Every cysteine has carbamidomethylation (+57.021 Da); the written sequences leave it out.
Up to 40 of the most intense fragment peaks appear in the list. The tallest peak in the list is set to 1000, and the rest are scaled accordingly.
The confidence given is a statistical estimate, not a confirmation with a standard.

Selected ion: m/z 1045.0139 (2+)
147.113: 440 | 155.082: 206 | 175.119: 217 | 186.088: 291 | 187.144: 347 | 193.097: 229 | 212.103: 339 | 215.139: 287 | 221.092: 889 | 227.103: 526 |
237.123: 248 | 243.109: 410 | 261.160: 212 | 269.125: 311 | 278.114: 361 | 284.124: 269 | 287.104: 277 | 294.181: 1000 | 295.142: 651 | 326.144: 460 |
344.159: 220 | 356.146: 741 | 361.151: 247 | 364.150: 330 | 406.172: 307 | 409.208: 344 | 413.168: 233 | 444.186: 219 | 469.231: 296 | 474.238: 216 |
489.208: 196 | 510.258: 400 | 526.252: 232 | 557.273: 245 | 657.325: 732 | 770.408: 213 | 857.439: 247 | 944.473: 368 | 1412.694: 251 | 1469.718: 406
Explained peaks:
- 147.113: y1
- 294.181: y2
- 409.208: y3
- 510.258: y4
- 657.325: y5
- 770.408: y6
- 857.439: y7
- 944.473: y8
- 1412.694: y12
- 1469.718: y13
- 221.092: b2
- 278.114: b3
- 406.172: b4
- 489.208: b5-18
- 193.097: a2
- 155.082: GP internal
- 186.088: GQ internal
- 187.144: TL-28 internal
- 215.139: TL internal
- 227.103: PE internal
- 243.109: GGQ internal
- 261.160: IF internal
- 284.124: GPE internal
- 344.159: GGQT internal
- 356.146: PEE internal
- 364.150: FTD internal
- 413.168: GPEE internal
- 469.231: PEEL internal
Rank 1: YGGQTLGPEELSSIFTDFK (prob. 99%)
PTMs: none
Elemental formula: C95H141N21O32
Matched intensity: 75%
Cleavages seen: 13 of 18
Precursor neutral mass: 2088.013 Da

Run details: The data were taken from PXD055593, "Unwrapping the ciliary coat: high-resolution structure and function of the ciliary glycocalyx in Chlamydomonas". Organism: Chlamydomonas reinhardtii. The sample: strain: M32; genotype: wild type; material: isolated cilia. The sample was digested using trypsin. Spectra were recorded on Q Exactive HF using HCD fragmentation.